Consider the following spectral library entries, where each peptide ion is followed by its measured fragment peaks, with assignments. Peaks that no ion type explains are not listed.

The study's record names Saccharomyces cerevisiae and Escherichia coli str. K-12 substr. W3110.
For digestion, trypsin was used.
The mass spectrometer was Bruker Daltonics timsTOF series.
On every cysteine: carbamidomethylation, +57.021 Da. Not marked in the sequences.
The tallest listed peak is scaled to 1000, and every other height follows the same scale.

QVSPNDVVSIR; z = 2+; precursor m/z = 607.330
899.496;1000 [y8] | 986.523;895 [y9] | 474.303;285 [y4] | 802.446;121 [y7] | 450.250;117 [y8 2+]
573.369;93 [y5] | 375.237;64 [y3] | 969.514;63 [y9-NH3] | 327.128;59 [int PND] | 315.161;54 [b3]
688.400;54 [y6]
ID confidence: near certain